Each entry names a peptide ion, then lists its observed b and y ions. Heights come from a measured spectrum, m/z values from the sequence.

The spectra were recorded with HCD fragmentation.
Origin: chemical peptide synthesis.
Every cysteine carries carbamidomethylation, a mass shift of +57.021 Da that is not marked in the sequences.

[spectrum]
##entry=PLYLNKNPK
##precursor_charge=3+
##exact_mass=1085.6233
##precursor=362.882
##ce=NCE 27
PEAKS
147.113;0.290 "y1",211.144;0.810 "b2"
243.655;0.090 "y4++",244.166;0.810 "y2"
300.677;0.100 "y5++",358.208;0.500 "y3"
374.207;1.000 "b3",422.240;0.080 "b7++"
438.751;0.950 "y7++",470.766;0.050 "b8++"
486.303;0.420 "y4",487.292;0.340 "b4"
495.293;1.000 "y8++",600.346;0.740 "y5"
713.430;0.810 "y6",729.429;0.170 "b6"
843.472;0.070 "b7",876.494;0.170 "y7"

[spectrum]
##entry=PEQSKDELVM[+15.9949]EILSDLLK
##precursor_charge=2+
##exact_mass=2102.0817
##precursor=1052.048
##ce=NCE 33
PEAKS
147.113;0.907 "y1",227.103;0.920 "b2"
260.197;0.653 "y2",355.161;1.000 "b3"
373.281;0.440 "y3",442.193;0.440 "b4"
488.308;0.293 "y4",570.288;0.507 "b5"
575.340;0.827 "y5",651.798;0.667 "b11++"
685.315;0.387 "b6",688.424;0.560 "y6"
708.340;0.493 "b12++",814.358;0.507 "b7"
865.911;0.413 "b15++",927.442;0.507 "b8"
1026.510;0.773 "b9",1077.586;0.280 "y9"
1176.654;0.280 "y10",1289.739;0.213 "y11"
1533.808;0.267 "y13"

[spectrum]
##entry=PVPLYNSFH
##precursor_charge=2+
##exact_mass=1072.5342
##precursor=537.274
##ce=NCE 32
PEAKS
156.077;0.650 "y1",197.128;0.380 "b2"
303.145;0.120 "y2",390.177;0.160 "y3"
439.214;0.670 "y7++",504.220;0.190 "y4"
667.283;0.700 "y5",780.367;0.320 "y6"
877.420;1.000 "y7"

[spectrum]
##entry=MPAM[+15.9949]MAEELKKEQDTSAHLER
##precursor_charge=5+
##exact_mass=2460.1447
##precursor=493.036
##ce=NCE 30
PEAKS
175.119;0.458 "y1",277.656;0.604 "y4++"
300.138;0.083 "b3",304.162;0.354 "y2"
313.174;0.104 "y5++",356.690;0.104 "y6++"
407.214;0.729 "y7++",417.246;1.000 "y3"
438.553;0.250 "y11+++",447.173;1.000 "b4"
464.728;0.188 "y8++",481.251;0.521 "y12+++"
518.946;0.708 "y13+++",528.757;0.083 "y9++"
554.305;0.646 "y4",561.960;0.375 "y14+++"
578.214;0.271 "b5",593.278;0.562 "y10++"
604.974;0.542 "y15+++",625.342;0.354 "y5"
628.653;0.833 "y16+++",657.326;0.917 "y11++"
672.334;0.750 "y17+++",712.374;0.438 "y6"
721.373;0.625 "y12++",745.024;0.208 "y19+++"
777.915;0.208 "y13++",813.421;0.250 "y7"
842.437;0.188 "y14++",906.958;0.188 "y15++"
928.448;0.188 "y8",942.477;0.229 "y16++"
1007.997;0.083 "y17++"

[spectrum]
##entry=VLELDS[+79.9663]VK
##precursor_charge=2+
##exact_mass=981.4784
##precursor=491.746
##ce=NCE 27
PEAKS
147.113;0.100 "y1",213.160;0.680 "b2"
246.181;0.060 "y2",342.202;0.120 "b3"
413.180;0.050 "y3",442.212;0.090 "y7++"
528.207;0.120 "y4",641.291;0.360 "y5"
770.333;1.000 "y6",883.417;0.520 "y7"

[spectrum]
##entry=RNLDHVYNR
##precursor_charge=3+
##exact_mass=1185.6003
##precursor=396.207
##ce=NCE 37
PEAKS
175.119;1.000 "y1",271.151;0.080 "b2"
289.162;0.130 "y2",318.664;0.100 "b5++"
384.235;0.220 "b3",452.225;0.630 "y3"
499.262;1.000 "b4",551.294;0.330 "y4"
636.321;0.210 "b5"

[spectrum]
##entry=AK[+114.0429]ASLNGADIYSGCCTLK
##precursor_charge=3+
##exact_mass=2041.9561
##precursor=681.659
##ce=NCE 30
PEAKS
147.113;0.260 "y1",260.197;0.080 "y2"
314.182;0.140 "b2",361.245;0.060 "y3"
378.704;0.070 "b7++",414.222;0.040 "b8++"
471.736;0.120 "b9++",472.251;0.080 "b4"
494.715;0.070 "y8++",521.275;0.070 "y4"
585.336;0.140 "b5",653.325;0.050 "b12++"
699.378;0.130 "b6",738.327;0.530 "y6"
756.400;0.140 "b7",825.359;1.000 "y7"
827.437;0.060 "b8",942.464;0.660 "b9"
988.423;0.920 "y8",1055.548;0.170 "b10"
1101.507;0.130 "y9",1216.534;0.100 "y10"

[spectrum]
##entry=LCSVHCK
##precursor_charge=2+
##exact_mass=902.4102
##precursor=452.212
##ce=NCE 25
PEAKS
147.113;0.030 "y1",274.122;0.280 "b2"
307.143;0.180 "y2",361.154;0.030 "b3"
395.670;0.440 "y6++",444.202;0.190 "y3"
543.271;0.080 "y4",597.281;0.060 "b5"
630.303;1.000 "y5",757.312;0.020 "b6"
790.333;0.410 "y6"

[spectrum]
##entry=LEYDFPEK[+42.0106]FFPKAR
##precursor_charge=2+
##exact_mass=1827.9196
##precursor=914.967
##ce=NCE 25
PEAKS
175.119;0.060 "y1",243.134;0.190 "b2"
246.156;0.010 "y2",406.197;0.020 "b3"
471.304;0.270 "y4",521.224;0.160 "b4"
581.324;0.350 "y9++",618.372;0.130 "y5"
654.859;0.430 "y10++",668.293;0.140 "b5"
712.372;0.100 "y11++",765.441;0.140 "y6"
793.904;0.560 "y12++",858.425;0.090 "y13++"
935.546;0.070 "y7",1064.589;0.070 "y8"
1161.641;1.000 "y9",1211.562;0.060 "b9"
1308.710;0.160 "y10",1358.630;0.080 "b10"
1423.737;0.100 "y11",1586.800;0.080 "y12"
1654.815;0.030 "b13"